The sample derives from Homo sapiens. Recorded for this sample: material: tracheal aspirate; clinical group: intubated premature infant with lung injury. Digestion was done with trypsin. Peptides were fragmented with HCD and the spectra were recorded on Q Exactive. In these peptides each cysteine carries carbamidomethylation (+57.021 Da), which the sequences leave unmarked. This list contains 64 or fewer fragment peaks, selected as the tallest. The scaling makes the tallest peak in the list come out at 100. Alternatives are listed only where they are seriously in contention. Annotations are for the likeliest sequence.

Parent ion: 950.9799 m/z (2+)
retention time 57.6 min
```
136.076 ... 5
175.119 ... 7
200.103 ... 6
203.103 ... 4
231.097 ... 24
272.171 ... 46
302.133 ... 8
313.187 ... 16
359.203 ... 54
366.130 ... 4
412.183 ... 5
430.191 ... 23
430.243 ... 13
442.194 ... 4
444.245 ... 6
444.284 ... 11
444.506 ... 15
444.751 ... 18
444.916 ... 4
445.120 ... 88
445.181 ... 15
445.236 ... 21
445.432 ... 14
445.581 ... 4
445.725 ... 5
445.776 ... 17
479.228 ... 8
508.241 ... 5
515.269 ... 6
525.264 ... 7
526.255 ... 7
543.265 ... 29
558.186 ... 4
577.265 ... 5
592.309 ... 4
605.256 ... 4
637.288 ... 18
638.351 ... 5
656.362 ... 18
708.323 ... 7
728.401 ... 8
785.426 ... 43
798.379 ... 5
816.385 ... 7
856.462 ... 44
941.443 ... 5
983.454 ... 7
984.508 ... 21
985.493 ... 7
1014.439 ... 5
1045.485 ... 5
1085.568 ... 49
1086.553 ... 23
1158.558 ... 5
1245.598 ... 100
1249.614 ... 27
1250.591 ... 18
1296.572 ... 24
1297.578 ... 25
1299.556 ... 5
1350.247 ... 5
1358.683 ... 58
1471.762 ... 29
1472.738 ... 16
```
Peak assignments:
| m/z | ion |
|---|---|
| 175.119 | y_1+ |
| 200.103 | AQ internal |
| 203.103 | a_2+ |
| 231.097 | b_2+ |
| 272.171 | y_2+ |
| 302.133 | b_3+ |
| 313.187 | AQL internal |
| 359.203 | y_3+ |
| 412.183 | b_4-H2O+ |
| 430.191 | b_4+ |
| 430.243 | y_4+ |
| 525.264 | b_5-H2O+ |
| 526.255 | b_5-NH3+ |
| 638.351 | b_6-H2O+ |
| 656.362 | b_6+ |
| 728.401 | y_7+ |
| 785.426 | y_8+ |
| 798.379 | b_7-H2O+ |
| 816.385 | b_7+ |
| 856.462 | y_9+ |
| 984.508 | y_10+ |
| 1045.485 | b_9+ |
| 1085.568 | y_11+ |
| 1245.598 | y_12+ |
| 1358.683 | y_13+ |
| 1471.762 | y_14+ |
Leading candidate: TEAQLLCTQAGGQLASPR
Estimated probability: 99%
Mods: only the fixed ones
Theoretical neutral mass: 1899.9473 Da
Mass error: -1.1 ppm
Backbone bonds with an ion: 14 of 17
Protein match: Pulmonary surfactant-associated protein D (SFTPD, P35247)
Order not fixed by the main ion series: T1-E2, G12-L14